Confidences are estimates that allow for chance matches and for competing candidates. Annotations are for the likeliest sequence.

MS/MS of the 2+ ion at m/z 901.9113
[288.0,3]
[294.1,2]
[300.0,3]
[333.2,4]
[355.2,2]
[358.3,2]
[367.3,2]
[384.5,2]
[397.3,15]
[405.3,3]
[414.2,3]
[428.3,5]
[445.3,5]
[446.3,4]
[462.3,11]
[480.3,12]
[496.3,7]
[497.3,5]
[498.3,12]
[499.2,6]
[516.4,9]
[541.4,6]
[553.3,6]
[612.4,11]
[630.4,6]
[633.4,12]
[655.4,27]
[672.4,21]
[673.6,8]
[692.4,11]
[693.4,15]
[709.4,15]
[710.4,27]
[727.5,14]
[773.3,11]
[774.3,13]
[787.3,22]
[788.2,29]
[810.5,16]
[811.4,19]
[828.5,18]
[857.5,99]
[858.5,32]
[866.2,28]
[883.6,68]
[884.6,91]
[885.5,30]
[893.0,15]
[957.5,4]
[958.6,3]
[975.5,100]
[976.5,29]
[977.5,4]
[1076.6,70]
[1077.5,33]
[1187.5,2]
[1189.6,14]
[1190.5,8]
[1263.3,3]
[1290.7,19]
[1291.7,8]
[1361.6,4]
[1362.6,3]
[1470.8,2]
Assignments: y2 +E(+57.02)K at 333.2, y8 at 975.5, y9 +T at 1076.6, y10 +L at 1189.6, y11 +T at 1290.7, y12 +A at 1361.6, b7 at 727.5, b8 +T at 828.5, b14 at 1470.8, y8-H2O at 957.5, y12-H2O++ at 672.4, b5-NH3 at 496.3, b7-H2O at 709.4, b7-NH3 at 710.4, b8-H2O at 810.5, b8-NH3 at 811.4, a4 at 414.2, prec-H2O++ at 893.0, y8 iso1 at 976.5, y9 iso1 at 1077.5, y10 iso1 at 1190.5, y11 iso1 at 1291.7, y12 iso1 at 1362.6
First choice: VNNNATLTPNDSNDE(+57.02)K
Confidence: 30%
Alternatives: n/a
Observed mass: 1801.808 Da

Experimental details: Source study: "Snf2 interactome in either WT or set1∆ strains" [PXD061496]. The sample material stems from Saccharomyces cerevisiae. Recorded for this sample: material: Snf2-GFP affinity purification; extract: GFP nanobody pull-down, in-gel trypsin digest. The proteins were cleaved with trypsin. Measured on Orbitrap Fusion. MS2 resolution: low (0.5 m/z tolerance).